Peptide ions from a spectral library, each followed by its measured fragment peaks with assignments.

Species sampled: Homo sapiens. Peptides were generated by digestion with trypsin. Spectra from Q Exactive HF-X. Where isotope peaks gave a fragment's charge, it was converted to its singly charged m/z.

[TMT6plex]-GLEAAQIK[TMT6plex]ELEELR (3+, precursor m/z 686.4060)
101.071 | 3 "immonium Q"
102.055 | 4 "immonium E"
110.072 | 8
112.087 | 2 "immonium R-NH3"
116.071 | 3
120.081 | 2
136.076 | 3
158.093 | 6 "y1-NH3"
173.150 | 3
175.120 | 30 "y1"
186.154 | 3
188.160 | 4
215.140 | 2 "internal-LE-CO"
230.171 | 40 "tag ion"
243.135 | 3 "internal-LE"
271.177 | 5 "y2-NH3"
287.193 | 8 "b1"
288.204 | 39 "y2"
316.130 | 7
361.212 | 3
372.282 | 6 "a2"
376.277 | 4
386.261 | 3
400.277 | 7 "b2"
417.247 | 8 "y3"
498.271 | 3
501.325 | 4 "a3"
529.320 | 16 "b3"
600.358 | 16 "b4"
659.374 | 8 "y5"
671.395 | 14 "b5"
710.351 | 3
788.417 | 4 "y6"
799.453 | 14 "b6"
912.538 | 5 "b7"
1145.676 | 6 "y7"
1241.801 | 2 "a8"
1242.713 | 4
1258.762 | 3 "y8"
1269.797 | 11 "b8"
1372.768 | 3
1398.840 | 18 "b9"
1457.859 | 6 "y10"
1483.931 | 3
1484.834 | 3
1512.929 | 7
1528.898 | 7 "y11"
1613.884 | 3
1613.977 | 5
1640.969 | 18 "b11"
1658.941 | 4
1725.935 | 3
1730.945 | 3
1742.022 | 6
1743.958 | 11
1747.975 | 3
1748.970 | 6
1771.016 | 20 "y13"
1828.046 | 9
1883.067 | 8
1885.065 | 10
1901.085 | 87
2040.193 | 4
2058.211 | 100
Confidence: 0.99

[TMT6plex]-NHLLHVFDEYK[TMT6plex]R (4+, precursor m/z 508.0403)
110.071 | 100 "immonium H"
112.087 | 4 "immonium R-NH3"
115.087 | 4
120.081 | 27 "immonium F"
133.043 | 10
136.076 | 14 "immonium Y"
158.093 | 4 "y1-NH3"
164.119 | 3
166.061 | 4
167.093 | 3
173.150 | 4
175.119 | 31 "y1"
188.160 | 3
195.088 | 5
209.140 | 16 "internal-HV-CO"
223.156 | 7 "internal-HL-CO"
227.143 | 15
230.171 | 60 "tag ion"
235.108 | 3 "internal-FD-CO"
237.135 | 9 "internal-HV"
241.140 | 11 "b2++"
248.181 | 6
251.151 | 12 "internal-HL"
263.103 | 7 "internal-FD"
287.195 | 3
296.107 | 3
313.244 | 4
316.219 | 3 "a1"
330.271 | 4
331.219 | 8
344.214 | 29 "b1"
358.229 | 3
376.277 | 7
386.261 | 9
402.256 | 9
450.267 | 4
453.278 | 19 "a2"
463.309 | 6
481.273 | 60 "b2"
517.283 | 25
562.378 | 5
566.363 | 8 "a3"
572.362 | 3
594.358 | 26 "b3"
691.420 | 4
695.441 | 6 "y3"
707.442 | 15 "b4"
816.506 | 6 "a5"
824.485 | 24 "y4"
844.500 | 5 "b5"
857.542 | 3
939.512 | 4 "y5"
944.574 | 3
996.616 | 4
1013.643 | 4
1028.526 | 5
1086.580 | 28 "y6"
1161.763 | 3
1165.585 | 4
1185.649 | 31 "y7"
1322.708 | 23 "y8"
1435.791 | 6 "y9"
1521.960 | 8
2031.214 | 4
Confidence: 0.99